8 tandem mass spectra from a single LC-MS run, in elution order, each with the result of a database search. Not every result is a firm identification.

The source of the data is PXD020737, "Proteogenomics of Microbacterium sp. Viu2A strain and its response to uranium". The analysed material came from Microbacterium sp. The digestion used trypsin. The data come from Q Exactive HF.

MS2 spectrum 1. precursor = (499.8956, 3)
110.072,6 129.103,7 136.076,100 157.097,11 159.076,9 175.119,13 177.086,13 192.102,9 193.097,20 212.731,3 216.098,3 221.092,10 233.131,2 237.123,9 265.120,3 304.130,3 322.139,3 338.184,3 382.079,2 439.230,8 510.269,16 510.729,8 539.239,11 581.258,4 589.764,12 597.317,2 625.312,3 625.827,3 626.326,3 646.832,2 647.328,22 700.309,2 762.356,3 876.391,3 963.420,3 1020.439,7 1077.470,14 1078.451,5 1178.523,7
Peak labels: 175.119 [y1+ +R], 338.184 [y2+ +Y], 439.230 [y3+ +T], 510.269 [y4+ +A], 647.328 [y5+ +H], 762.356 [y6+ +D], 876.391 [y7+ +N], 963.420 [y8+ +S], 1020.439 [y9+ +G], 510.729 [y9++], 1077.470 [y10+ +G], 539.239 [y10++], 1178.523 [y11+ +T], 589.764 [y11++], 157.097 [b2+ +VG], 581.258 [y11-NH3++], 129.103 [a2+], 159.076 [int TG], 193.097 [int GY-CO], 216.098 [int TGG], 221.092 [int GY], 237.123 [int YT-CO], 265.120 [int YT], 304.130 [int GYT-H2O], 322.139 [int GYT], 110.072 [imm(H)], 136.076 [imm(Y)]
Putative peptide: VGYTGGSNDHATYR
Certainty: almost certain, 99%
Close rivals: none
Protein match: Peptide-methionine (S)-S-oxide reductase MsrA (msrA, A0ACD4B5A0)
Protein positions: 41-54

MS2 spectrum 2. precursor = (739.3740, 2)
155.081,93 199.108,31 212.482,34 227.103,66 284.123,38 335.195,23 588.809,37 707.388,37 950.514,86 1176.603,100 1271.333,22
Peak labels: 335.195 [y3+ +STK], 707.388 [y7+], 950.514 [y10+ +SGV], 1176.603 [y12+ +PE], 588.809 [y12++], 155.081 [b2-H2O+], 284.123 [b3-H2O+], 199.108 [int EP-CO], 227.103 [int EP]
Putative peptide: ATEPESGVTTGISTK
Certainty: highly likely, 90%
Close rivals: none

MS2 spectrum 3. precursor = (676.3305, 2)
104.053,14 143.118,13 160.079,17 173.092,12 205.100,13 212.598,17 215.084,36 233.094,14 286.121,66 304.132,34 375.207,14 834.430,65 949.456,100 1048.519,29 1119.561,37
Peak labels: 834.430 [y8+], 949.456 [y9+ +D], 1048.519 [y10+ +V], 1119.561 [y11+ +A], 233.094 [b2+ +MT], 304.132 [b3+ +A], 215.084 [b2-H2O+], 286.121 [b3-H2O+], 205.100 [a2+], 173.092 [int TA], 104.053 [imm(M)]
Putative peptide: MTAVDGTETISAR
Certainty: highly likely, 90%
Close rivals: none

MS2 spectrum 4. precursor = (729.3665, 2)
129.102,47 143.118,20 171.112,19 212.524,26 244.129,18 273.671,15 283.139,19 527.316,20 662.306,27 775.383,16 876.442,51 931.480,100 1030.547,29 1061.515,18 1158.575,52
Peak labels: 662.306 [y6+], 775.383 [y7+ +L], 876.442 [y8+ +T], 1061.515 [y10+ +GQ], 1158.575 [y11+ +P], 171.112 [b2+ +VA], 143.118 [a2+], 283.139 [int PGQ]
Putative peptide: VAEPGQTLSDDVAR
Certainty: highly likely, 90%
Close rivals: none

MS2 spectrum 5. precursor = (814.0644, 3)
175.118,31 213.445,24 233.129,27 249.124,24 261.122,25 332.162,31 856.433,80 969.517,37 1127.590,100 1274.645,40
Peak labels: 175.118 [y1+ +R], 856.433 [y8+], 969.517 [y9+ +I], 1127.590 [y11+ +GT], 1274.645 [y12+ +F], 249.124 [int TF], 332.162 [int APY]
Putative peptide: SATFEIDAPYAFGTISVEAGTHR
Certainty: about even, 60%
Close rivals: none of these (about even, 40%)

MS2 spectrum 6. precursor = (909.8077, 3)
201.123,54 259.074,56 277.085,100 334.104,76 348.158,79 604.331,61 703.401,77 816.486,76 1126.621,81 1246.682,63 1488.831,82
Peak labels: 604.331 [y5+], 703.401 [y6+ +V], 816.486 [y7+ +L], 1246.682 [y11+], 1488.831 [y13+ +NK], 201.123 [b2+ +SI], 348.158 [b3+ +M(ox)], 259.074 [int M(ox)E-H2O], 277.085 [int M(ox)E]
Putative peptide: SIM(ox)EGIQYSTINKDTTLLVEQSIK
Certainty: highly likely, 90%
Close rivals: none
Protein match: Sugar ABC transporter substrate-binding protein (xylF, A0A4Y4BA09)
Protein positions: 289-312

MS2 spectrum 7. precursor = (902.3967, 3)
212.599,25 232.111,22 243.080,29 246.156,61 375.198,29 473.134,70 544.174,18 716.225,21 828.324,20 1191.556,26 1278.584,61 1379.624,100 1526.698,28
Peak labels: 246.156 [y2+ +AR], 375.198 [y3+ +E], 1191.556 [y10+], 1278.584 [y11+ +S], 1379.624 [y12+ +T], 1526.698 [y13+ +F], 243.080 [b2-NH3+], 473.134 [b4-NH3+], 544.174 [b5-NH3+], 716.225 [b7-NH3+], 828.324 [b8-H2O+], 232.111 [a2+]
Putative peptide: QMDDAGDIWFFTSEDTEKVDEAR
Certainty: highly likely, 90%
Close rivals: none

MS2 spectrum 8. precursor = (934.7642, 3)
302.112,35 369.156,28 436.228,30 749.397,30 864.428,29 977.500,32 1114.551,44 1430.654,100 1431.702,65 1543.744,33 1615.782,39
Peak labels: 436.228 [y4+], 749.397 [y7+ +AEI], 864.428 [y8+ +D], 977.500 [y9+ +L], 1114.551 [y10+ +H], 1430.654 [y13+ +SND], 1543.744 [y14+ +L], 369.156 [b3-H2O+], 302.112 [int WD]
Putative peptide: EAWDSAWNDLALSNDHLDAEIGGFR
Certainty: highly likely, 90%
Close rivals: none